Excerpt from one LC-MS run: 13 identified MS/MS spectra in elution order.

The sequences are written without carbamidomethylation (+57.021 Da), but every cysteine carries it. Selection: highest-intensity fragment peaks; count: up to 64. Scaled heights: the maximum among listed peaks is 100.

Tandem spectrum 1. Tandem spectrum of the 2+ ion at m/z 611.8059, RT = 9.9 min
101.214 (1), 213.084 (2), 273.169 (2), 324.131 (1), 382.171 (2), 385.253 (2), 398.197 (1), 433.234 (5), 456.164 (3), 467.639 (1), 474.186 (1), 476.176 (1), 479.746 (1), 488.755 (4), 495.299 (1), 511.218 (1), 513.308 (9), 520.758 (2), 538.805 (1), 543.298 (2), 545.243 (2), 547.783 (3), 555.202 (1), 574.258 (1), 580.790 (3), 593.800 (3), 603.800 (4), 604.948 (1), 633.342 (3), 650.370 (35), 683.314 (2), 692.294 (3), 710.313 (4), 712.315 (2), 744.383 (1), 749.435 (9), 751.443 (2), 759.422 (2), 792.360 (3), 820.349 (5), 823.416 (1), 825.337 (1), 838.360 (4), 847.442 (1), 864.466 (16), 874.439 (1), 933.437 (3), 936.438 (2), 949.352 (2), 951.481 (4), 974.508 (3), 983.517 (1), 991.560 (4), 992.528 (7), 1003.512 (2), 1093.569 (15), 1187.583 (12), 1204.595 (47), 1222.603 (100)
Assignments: 385.253 -> y3 +LPR, 513.308 -> y4 +Q, 650.370 -> y5 +H, 749.435 -> y6 +V, 864.466 -> y7 +D, 992.528 -> y8 +Q, 1093.569 -> y9 +T, 474.186 -> b4, 710.313 -> b6 +VH, 838.360 -> b7 +Q, 495.299 -> y4-H2O, 633.342 -> y5-NH3, 847.442 -> y7-NH3, 974.508 -> y8-H2O, 213.084 -> b2-H2O, 456.164 -> b4-H2O, 692.294 -> b6-H2O, 820.349 -> b7-H2O, 933.437 -> b8-H2O, 1222.603 -> prec
Potential peptides:
1) ETQDVHQLPR	very high, 99%
Mods: none; Intensity explained: 63%; Order taken from the database: L8-R10

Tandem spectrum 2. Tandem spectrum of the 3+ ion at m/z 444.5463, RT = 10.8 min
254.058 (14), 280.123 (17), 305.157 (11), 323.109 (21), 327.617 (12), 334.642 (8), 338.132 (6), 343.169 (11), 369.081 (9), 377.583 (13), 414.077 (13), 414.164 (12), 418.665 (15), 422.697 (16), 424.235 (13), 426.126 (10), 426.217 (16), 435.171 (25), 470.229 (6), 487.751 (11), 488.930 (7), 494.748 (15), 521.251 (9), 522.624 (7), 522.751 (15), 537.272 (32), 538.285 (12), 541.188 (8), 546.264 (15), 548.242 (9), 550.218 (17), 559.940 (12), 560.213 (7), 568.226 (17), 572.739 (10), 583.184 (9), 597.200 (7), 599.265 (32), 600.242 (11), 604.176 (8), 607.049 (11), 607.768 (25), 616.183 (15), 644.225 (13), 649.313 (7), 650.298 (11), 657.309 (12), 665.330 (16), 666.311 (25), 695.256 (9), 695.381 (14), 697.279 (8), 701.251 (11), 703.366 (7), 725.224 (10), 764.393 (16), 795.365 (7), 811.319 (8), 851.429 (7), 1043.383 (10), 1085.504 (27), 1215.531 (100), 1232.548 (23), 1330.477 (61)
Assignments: 537.272 -> y4, 665.330 -> y5 +Q, 764.393 -> y6 +V, 851.429 -> y7 +S, 426.217 -> y7^2+, 494.748 -> y8^2+ +H, 1232.548 -> y10 +ED, 568.226 -> b5, 795.365 -> b7 +VQ, 305.157 -> y2-NH3, 1085.504 -> y9-H2O, 1215.531 -> y10-NH3, 607.768 -> y10-H2O^2+, 550.218 -> b5-H2O, 666.311 -> prec^2+
Potential peptides:
1) VEDHSVQNTFR	very high, 99%
Mods: none; Intensity explained: 36%; Order taken from the database: E2-D3, N8-R11

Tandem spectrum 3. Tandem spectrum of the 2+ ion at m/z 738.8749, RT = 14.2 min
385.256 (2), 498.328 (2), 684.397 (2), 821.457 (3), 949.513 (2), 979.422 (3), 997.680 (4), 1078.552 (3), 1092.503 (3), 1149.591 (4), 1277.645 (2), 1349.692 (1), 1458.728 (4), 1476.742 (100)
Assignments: 385.256 -> y3 +PLR, 498.328 -> y4 +I, 684.397 -> y6 +AD, 821.457 -> y7 +H, 949.513 -> y8 +Q, 1078.552 -> y9 +E, 1149.591 -> y10 +A, 1277.645 -> y12 +GA, 979.422 -> b11, 1092.503 -> b12 +I, 1476.742 -> prec
Potential peptides:
1) AGAGAAEQHADIPLR	very high, 99%
Mods: none; Intensity explained: 93%; Order taken from the database: A1-A3, G4-A5, A10-D11, P13-R15

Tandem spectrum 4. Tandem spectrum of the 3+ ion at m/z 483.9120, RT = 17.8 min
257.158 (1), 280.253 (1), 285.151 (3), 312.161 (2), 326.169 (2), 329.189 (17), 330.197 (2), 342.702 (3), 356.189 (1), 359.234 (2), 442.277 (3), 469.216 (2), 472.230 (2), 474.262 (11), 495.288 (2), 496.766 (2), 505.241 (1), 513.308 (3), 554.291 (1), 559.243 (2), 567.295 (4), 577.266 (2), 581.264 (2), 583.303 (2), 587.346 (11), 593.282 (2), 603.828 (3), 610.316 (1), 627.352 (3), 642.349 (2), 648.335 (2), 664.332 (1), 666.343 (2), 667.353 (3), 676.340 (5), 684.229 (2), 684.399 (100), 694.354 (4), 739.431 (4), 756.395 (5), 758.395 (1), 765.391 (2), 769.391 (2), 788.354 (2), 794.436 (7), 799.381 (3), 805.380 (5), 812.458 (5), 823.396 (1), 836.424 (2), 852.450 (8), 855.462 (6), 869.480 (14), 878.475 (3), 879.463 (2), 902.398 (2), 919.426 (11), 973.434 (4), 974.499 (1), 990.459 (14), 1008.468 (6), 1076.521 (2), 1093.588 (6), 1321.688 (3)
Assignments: 329.189 -> y3 +PGR, 442.277 -> y4 +I, 513.308 -> y5 +A, 257.158 -> y5^2+, 627.352 -> y6 +N, 756.395 -> y7 +E, 855.462 -> y8 +V, 496.766 -> y9^2+ +H, 1093.588 -> y10 +T, 603.828 -> y11^2+ +L, 694.354 -> b6, 823.396 -> b7 +E, 469.216 -> b8^2+ +N, 1008.468 -> b9 +A, 312.161 -> y3-NH3, 610.316 -> y6-NH3, 974.499 -> y9-H2O, 1076.521 -> y10-NH3, 577.266 -> b5-H2O, 676.340 -> b6-H2O, 805.380 -> b7-H2O, 919.426 -> b8-H2O, 990.459 -> b9-H2O
Potential peptides:
1) ENLTHVENAIPGR	very high, 99%
Mods: none; Intensity explained: 31%; Order taken from the database: E1-N2, P11-R13
Further peaks fit a co-eluting peptide: VGQPIDIAR [z=2] - 474.262 -> y4, 495.288 -> b5, 587.346 -> y5, 684.399 -> y6, 794.436 -> b8, 812.458 -> y7, 869.480 -> y8

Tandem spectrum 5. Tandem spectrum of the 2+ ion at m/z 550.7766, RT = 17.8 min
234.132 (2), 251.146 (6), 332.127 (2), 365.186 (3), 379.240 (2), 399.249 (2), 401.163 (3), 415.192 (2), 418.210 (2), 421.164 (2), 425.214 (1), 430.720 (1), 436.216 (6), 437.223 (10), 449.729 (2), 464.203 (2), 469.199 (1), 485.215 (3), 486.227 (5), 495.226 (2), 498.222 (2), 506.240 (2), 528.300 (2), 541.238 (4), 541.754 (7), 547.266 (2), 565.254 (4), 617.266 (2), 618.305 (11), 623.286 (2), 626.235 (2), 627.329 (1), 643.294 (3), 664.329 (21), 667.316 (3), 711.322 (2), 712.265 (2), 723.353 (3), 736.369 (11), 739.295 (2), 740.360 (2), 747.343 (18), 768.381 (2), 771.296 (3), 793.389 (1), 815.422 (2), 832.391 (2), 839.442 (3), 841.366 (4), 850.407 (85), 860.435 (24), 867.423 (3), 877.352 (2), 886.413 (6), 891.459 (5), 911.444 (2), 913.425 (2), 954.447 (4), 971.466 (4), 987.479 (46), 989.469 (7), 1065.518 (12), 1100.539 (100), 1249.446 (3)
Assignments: 365.186 -> y3 +MSK, 436.216 -> y4 +A, 565.254 -> y5 +E, 664.329 -> y6 +V, 850.407 -> y7 +W, 987.479 -> y8 +H, 251.146 -> b2 +LH, 437.223 -> b3 +W, 736.369 -> b6 +VEA, 867.423 -> b7 +M, 954.447 -> b8 +S, 418.210 -> y4-H2O, 832.391 -> y7-H2O, 425.214 -> b7-H2O^2+, 332.127 -> internal EAM, 415.192 -> internal WVE
Potential peptides:
1) LHWVEAMSK	very high, 99%
Mods: none; Intensity explained: 43%; Order taken from the database: none

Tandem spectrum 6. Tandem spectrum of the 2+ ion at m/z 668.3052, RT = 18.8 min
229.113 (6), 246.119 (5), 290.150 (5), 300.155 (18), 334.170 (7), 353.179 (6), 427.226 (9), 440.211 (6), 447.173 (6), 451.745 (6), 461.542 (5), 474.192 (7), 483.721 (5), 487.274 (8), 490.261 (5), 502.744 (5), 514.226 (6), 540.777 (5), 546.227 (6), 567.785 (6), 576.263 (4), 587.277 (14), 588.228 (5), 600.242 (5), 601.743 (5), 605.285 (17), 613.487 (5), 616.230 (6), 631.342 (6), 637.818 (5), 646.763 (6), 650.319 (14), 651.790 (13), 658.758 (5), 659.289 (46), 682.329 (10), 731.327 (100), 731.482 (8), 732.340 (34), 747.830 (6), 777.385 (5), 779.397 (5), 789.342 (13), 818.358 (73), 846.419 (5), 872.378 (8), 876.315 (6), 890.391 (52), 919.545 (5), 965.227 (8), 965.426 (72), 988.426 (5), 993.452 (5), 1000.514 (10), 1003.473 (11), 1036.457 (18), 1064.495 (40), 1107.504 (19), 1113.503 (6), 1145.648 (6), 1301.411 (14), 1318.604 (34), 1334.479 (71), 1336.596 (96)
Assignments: 731.327 -> y6, 818.358 -> y7 +S, 965.426 -> y8 +F, 1036.457 -> y9 +A, 1107.504 -> y10 +A, 229.113 -> b2 +ID, 300.155 -> b3 +A, 605.285 -> b6 +AFS, 353.179 -> b4-H2O, 587.277 -> b6-H2O, 290.150 -> internal AAF
Potential peptides:
1) IDAAFSPEDSQR	high, 90%
Mods: none; Intensity explained: 34%; Order taken from the database: I1-D2, P7-R12

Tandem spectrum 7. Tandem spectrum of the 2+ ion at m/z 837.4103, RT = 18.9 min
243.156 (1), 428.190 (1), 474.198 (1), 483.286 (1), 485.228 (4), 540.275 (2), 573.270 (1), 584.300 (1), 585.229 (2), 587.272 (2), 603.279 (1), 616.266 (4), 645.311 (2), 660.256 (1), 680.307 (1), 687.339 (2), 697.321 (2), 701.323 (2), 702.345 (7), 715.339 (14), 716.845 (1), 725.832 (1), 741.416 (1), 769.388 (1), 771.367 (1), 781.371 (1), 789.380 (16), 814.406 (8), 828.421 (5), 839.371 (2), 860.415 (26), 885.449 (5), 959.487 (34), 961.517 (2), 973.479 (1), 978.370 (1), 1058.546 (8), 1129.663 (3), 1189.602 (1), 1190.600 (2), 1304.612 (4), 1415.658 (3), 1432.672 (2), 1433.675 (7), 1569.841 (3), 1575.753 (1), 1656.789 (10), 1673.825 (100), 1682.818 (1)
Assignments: 702.345 -> y7, 789.380 -> y8 +S, 860.415 -> y9 +A, 959.487 -> y10 +V, 1058.546 -> y11 +V, 1189.602 -> y12 +M, 1304.612 -> y13 +D, 1432.672 -> y14 +Q, 716.845 -> y14^2+, 485.228 -> b4, 616.266 -> b5 +M, 715.339 -> b6 +V, 814.406 -> b7 +V, 885.449 -> b8 +A, 771.367 -> y8-H2O, 1415.658 -> y14-NH3, 697.321 -> b6-H2O, 687.339 -> a6, 828.421 -> prec-H2O^2+, 474.198 -> internal QDMV
Potential peptides:
1) LQQDMVVASGQAAAER	very high, 99%
Mods: none; Intensity explained: 49%; Order taken from the database: L1-Q2, G10-R16

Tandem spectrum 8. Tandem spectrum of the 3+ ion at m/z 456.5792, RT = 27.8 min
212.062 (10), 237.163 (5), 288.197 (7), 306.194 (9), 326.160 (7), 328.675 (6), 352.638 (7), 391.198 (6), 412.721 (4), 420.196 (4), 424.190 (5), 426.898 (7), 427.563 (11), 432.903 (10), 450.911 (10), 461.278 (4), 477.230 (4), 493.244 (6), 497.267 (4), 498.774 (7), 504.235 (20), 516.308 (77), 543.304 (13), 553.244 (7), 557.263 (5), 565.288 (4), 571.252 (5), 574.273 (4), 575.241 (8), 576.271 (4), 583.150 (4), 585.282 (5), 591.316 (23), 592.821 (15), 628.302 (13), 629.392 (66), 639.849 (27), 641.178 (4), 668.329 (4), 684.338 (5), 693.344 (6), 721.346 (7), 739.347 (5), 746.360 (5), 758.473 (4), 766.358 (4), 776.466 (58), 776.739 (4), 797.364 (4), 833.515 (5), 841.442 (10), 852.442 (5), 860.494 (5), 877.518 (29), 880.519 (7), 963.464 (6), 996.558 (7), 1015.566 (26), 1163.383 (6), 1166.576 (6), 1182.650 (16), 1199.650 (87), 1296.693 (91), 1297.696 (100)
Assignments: 288.197 -> y2 +IR, 516.308 -> y4 +EV, 629.392 -> y5 +L, 776.466 -> y6 +F, 877.518 -> y7 +T, 543.304 -> y9^2+ +AH, 1199.650 -> y10 +N, 1296.693 -> y11 +P, 432.903 -> y11^3+, 739.347 -> b7, 852.442 -> b8 +L, 306.194 -> y5-H2O^2+, 860.494 -> y7-NH3, 996.558 -> y8-H2O, 498.774 -> y8-H2O^2+, 1182.650 -> y10-NH3, 591.316 -> y10-H2O^2+, 639.849 -> y11-H2O^2+, 574.273 -> b6-H2O, 721.346 -> b7-H2O, 963.464 -> b9-H2O, 450.911 -> prec-NH3^3+, 420.196 -> internal PNAH, 424.190 -> internal NAHT, 1297.696 -> y11 isotope
Potential peptides:
1) APNAHTFLEVIR	very high, 99%
Mods: none; Intensity explained: 72%; Order taken from the database: A4-H5, E9-V10, I11-R12

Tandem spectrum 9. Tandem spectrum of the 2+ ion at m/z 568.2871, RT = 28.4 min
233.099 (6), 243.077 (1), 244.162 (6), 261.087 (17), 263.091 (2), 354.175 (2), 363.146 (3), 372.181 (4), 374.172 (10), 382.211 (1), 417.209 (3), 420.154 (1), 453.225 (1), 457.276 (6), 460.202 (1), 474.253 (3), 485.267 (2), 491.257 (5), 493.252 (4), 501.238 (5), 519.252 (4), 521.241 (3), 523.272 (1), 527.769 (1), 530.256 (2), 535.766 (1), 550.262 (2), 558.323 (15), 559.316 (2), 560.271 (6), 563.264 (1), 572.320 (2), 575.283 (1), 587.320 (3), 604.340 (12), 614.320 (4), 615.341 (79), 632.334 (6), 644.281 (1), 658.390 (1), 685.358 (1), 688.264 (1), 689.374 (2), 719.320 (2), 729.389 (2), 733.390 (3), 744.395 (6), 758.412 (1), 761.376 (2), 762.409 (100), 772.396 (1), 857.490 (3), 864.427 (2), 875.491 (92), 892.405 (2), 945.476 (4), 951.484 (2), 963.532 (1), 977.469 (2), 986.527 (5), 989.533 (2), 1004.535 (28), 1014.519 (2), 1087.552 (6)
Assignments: 244.162 -> y2 +PK, 457.276 -> y5 +GGV, 558.323 -> y6 +T, 615.341 -> y7 +G, 762.409 -> y8 +F, 875.491 -> y9 +L, 1004.535 -> y10 +E, 261.087 -> b2 +ME, 374.172 -> b3 +L, 521.241 -> b4 +F, 892.405 -> b9, 744.395 -> y8-H2O, 857.490 -> y9-H2O, 986.527 -> y10-H2O, 243.077 -> b2-H2O, 864.427 -> a9
Potential peptides:
1) MELFGTGGVPK	very high, 99%
Mods: none; Intensity explained: 74%; Order taken from the database: G7-V9, P10-K11

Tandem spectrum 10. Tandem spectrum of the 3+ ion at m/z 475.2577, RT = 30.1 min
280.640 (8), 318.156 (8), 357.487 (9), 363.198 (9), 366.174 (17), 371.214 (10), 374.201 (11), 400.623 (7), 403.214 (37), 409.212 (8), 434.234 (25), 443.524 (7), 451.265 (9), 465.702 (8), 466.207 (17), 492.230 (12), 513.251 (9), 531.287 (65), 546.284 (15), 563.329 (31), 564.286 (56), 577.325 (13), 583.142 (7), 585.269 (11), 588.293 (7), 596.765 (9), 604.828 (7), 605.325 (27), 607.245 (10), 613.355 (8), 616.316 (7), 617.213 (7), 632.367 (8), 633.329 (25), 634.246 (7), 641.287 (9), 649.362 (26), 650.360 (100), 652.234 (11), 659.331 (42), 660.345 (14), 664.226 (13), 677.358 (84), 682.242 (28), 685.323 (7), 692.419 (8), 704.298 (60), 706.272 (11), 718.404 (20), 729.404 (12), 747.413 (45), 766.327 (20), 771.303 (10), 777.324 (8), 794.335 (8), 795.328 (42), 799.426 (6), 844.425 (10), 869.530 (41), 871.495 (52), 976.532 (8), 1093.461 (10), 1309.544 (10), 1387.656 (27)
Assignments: 563.329 -> y4, 650.360 -> y5 +S, 747.413 -> y6 +P, 677.358 -> b6, 633.329 -> y5-NH3, 729.404 -> y6-H2O, 604.828 -> y10-NH3^2+, 318.156 -> b3-H2O, 649.362 -> a6, 366.174 -> internal HID
Potential peptides:
1) TPHIDLPSQFIR	high, 90%
Mods: none; Intensity explained: 28%; Order taken from the database: T1-L6, Q9-R12

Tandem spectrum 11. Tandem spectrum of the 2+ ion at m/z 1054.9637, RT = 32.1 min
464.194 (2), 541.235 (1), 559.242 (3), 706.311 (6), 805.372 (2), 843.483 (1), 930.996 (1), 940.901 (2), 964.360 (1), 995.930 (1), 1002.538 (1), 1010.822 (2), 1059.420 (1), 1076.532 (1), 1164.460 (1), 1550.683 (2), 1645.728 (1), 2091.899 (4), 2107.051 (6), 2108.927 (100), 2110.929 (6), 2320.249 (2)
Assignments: 464.194 -> y3 +CER, 706.311 -> y5 +EI, 805.372 -> y6 +V, 1550.683 -> y13, 940.901 -> y16^2+ +SGW, 559.242 -> b5, 1645.728 -> b15, 541.235 -> b5-H2O, 1059.420 -> b10-H2O
Potential peptides:
1) EVSGWCTEGANIVEICER	high, 90%
Mods: only the fixed ones; Intensity explained: 14%; Order taken from the database: E1-V2, S3-W5, C6-I12, E14-I15, C16-R18

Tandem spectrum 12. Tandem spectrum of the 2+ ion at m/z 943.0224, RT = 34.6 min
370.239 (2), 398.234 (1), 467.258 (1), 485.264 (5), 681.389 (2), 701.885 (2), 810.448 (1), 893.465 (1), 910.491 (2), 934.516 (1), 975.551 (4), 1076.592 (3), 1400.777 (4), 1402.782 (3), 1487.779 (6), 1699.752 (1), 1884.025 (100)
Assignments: 975.551 -> y8, 1076.592 -> y9 +T, 1400.777 -> y12 +PVQ, 1487.779 -> y13 +S, 398.234 -> b4, 485.264 -> b5 +S, 681.389 -> b7 +PV, 910.491 -> b9 +QT, 467.258 -> b5-H2O, 893.465 -> b9-NH3, 934.516 -> prec-NH3^2+
Potential peptides:
1) IGNISPVQTPLYIDNIK	high, 90%
Mods: none; Intensity explained: 22%; Order taken from the database: I1-I4, P6-V7, P10-K17

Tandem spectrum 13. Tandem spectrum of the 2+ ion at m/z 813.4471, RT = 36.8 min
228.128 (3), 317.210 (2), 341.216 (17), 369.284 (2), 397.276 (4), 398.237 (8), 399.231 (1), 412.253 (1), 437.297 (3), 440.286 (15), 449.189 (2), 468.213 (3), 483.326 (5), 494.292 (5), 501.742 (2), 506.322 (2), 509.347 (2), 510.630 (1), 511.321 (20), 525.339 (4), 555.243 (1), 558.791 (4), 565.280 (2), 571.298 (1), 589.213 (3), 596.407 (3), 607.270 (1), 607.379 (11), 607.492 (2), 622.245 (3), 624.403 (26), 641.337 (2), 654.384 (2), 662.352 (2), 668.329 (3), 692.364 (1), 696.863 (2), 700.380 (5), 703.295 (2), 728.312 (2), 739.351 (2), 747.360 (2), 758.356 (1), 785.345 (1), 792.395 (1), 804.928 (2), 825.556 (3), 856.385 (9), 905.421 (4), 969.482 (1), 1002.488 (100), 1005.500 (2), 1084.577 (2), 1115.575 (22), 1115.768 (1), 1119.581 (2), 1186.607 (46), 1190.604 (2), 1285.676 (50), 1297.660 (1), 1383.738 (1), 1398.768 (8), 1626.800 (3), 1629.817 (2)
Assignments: 662.352 -> y6, 1002.488 -> y9 +PNE, 501.742 -> y9^2+, 1115.575 -> y10 +L, 1186.607 -> y11 +A, 1285.676 -> y12 +V, 1398.768 -> y13 +I, 341.216 -> b3 +NLI, 440.286 -> b4 +V, 511.321 -> b5 +A, 624.403 -> b6 +L, 494.292 -> b5-NH3, 607.379 -> b6-NH3, 483.326 -> a5, 596.407 -> a6, 804.928 -> prec-NH3^2+, 397.276 -> internal LIVA
Potential peptides:
1) NLIVALPNEVDMVAK	high, 90%
Mods: none; Intensity explained: 75%; Order taken from the database: N1-L2, P7-E9, V10-K15

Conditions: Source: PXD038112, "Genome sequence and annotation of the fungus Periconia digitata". The biological material was derived from Periconia digitata. Sample conditions: strain: Y3 (CNCM I-4278); material: mycelium. Enzyme: trypsin. Source instrument: timsTOF Pro.